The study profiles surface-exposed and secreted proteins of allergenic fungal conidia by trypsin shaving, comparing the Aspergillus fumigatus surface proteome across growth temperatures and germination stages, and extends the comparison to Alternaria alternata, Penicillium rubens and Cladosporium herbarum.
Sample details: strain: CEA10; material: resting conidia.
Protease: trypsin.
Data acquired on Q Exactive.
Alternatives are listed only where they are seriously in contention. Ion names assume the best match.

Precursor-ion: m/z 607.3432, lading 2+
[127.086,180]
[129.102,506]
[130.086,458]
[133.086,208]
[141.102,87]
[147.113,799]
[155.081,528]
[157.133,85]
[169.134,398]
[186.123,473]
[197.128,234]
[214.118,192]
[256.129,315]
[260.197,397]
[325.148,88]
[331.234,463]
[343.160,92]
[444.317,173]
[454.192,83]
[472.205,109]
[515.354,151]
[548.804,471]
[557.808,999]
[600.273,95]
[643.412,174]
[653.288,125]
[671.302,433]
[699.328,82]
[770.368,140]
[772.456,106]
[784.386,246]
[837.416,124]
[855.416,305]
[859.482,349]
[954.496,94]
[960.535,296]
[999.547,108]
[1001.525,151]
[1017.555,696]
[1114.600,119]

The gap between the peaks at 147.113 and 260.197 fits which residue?
A residue mass of 113.084, that of leucine or isoleucine (L/I), matches the observed gap of 113.084.

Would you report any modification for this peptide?
The answer is no.

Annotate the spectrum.
127.09 is internal PG-CO; 129.10 is y1-H2O; 130.09 is y1-NH3; 147.11 is y1; 155.08 is internal PG; 169.13 is a2; 197.13 is b2; 256.13 is internal PGT; 260.20 is y2; 331.23 is y3; 343.16 is internal PGTS; 444.32 is y4; 472.21 is internal PGTSE; 515.35 is y5; 548.80 is y11-H2O(2+); 557.81 is y11(2+); 643.41 is y6; 699.33 is b7; 770.37 is b8; 772.46 is y7; 859.48 is y8; 954.50 is b10; 960.54 is y9; 999.55 is y10-H2O; 1017.56 is y10; 1114.60 is y11

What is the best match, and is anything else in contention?
1. VPGTSEQAIAIK (confidence 99%)

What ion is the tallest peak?
The signal at m/z 557.808 is annotated y11(2+): the last 11 residues (PGTSEQAIAIK), charge 2+.

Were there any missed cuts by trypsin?
Count: 0.